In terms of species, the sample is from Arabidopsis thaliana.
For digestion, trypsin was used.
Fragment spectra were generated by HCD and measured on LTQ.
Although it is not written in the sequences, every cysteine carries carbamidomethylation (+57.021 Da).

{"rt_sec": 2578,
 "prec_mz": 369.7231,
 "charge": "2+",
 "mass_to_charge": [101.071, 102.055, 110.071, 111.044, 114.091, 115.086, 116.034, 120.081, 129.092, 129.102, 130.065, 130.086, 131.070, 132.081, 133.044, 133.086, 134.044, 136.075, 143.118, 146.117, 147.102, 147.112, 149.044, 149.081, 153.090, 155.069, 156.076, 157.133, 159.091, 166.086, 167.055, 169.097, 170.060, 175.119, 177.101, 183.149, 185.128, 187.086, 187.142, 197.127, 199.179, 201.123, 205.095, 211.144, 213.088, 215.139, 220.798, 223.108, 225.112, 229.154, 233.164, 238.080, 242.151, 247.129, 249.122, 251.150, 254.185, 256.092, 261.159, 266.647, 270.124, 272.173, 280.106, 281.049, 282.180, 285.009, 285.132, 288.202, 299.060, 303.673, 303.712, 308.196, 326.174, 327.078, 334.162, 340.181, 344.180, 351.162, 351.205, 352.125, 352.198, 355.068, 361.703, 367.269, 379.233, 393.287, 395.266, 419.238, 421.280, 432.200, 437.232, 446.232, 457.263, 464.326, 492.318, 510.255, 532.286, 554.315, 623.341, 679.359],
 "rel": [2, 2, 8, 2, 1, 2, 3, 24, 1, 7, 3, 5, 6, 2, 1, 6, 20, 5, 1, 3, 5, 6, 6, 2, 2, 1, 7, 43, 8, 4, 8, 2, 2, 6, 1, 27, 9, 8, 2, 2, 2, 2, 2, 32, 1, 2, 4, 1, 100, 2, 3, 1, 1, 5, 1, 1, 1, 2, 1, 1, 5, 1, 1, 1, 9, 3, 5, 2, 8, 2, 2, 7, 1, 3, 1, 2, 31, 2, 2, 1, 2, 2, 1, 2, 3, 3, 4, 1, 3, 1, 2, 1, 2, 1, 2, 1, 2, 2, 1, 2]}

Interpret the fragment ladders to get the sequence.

Precursor (2+) at m/z 369.7231: neutral mass 737.432 Da.

Here is the y series, read from the C-terminus and starting from water plus a proton (19.018):
y1 134.044: +115.026 = D
y2 247.129: +113.085 = L/I
y3 344.180: +97.051 = P
y4 457.263: +113.083 = L/I
y5 554.315: +97.052 = P
Delta (MH+ - last y): 184.12 = possibly A + L/I

The b ladder begins at 1.007 (a proton) and is read from the N-terminus:
b2 185.128: +184.121 = possibly A + L/I
b3 282.180: +97.052 = P
b4 395.266: +113.086 = L/I
b5 492.318: +97.052 = P
(MH+ - H2O) less the final b ion: 228.11 = possibly D + L/I, or E + V, or M + P

From these steps alone: [184.121 Da]PLPLD. L is written for L/I.

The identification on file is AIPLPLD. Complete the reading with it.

184.121: AI, 184.121 by calculation
Peptide mass: 737.432 Da (calculated).

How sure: probable
Peak assignments: 134.04 (y1), 247.13 (y2), 344.18 (y3), 457.26 (y4), 554.32 (y5), 185.13 (b2), 282.18 (b3), 395.27 (b4), 492.32 (b5), 116.03 (y1-H2O), 326.17 (y3-H2O), 157.13 (a2), 254.19 (a3), 367.27 (a4), 308.20 (internal PLP), 421.28 (internal IPLP)